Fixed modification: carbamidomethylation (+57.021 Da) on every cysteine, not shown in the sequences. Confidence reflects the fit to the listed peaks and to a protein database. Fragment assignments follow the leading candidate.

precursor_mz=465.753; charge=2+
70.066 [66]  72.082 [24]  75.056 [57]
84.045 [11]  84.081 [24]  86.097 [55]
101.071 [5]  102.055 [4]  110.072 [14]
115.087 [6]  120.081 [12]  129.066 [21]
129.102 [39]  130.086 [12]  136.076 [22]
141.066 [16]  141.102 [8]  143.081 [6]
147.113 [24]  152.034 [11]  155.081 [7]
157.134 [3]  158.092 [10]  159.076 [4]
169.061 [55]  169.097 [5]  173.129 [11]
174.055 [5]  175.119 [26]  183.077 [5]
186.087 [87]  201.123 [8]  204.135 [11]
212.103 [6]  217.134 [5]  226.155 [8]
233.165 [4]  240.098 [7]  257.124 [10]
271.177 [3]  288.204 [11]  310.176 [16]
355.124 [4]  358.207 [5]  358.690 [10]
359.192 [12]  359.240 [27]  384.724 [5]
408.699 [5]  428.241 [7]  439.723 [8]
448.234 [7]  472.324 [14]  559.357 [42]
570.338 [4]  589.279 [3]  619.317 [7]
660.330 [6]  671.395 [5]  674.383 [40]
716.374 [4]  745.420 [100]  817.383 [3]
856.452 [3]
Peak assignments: 175.12 y1 +R | 288.20 y2 +L | 359.24 y3 +A | 472.32 y4 +I | 559.36 y5 +S | 674.38 y6 +D | 745.42 y7 +A | 186.09 b2 +GQ | 257.12 b3 +A | 271.18 y2-NH3 | 856.45 y8-NH3 | 428.24 y8-H2O++ | 169.06 b2-NH3 | 240.10 b3-NH3 | 355.12 b4-NH3 | 158.09 a2 | 173.13 internal SI-CO | 201.12 internal SI | 84.05 immonium Q-NH3 | 86.10 immonium L/I | 101.07 immonium Q
Sequence: GQADSIALR - 0.50; else GQADSLALR - 0.50
These differ only by I and L, which have the same mass.

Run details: The biological material was derived from Methylocystis hydrogenophila. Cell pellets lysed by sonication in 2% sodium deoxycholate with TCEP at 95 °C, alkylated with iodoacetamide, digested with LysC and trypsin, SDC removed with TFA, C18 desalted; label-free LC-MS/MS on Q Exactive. Conditions of this sample: strain: SC2; material: cells. The peptides come from proteins digested with trypsin. Source instrument: Q Exactive.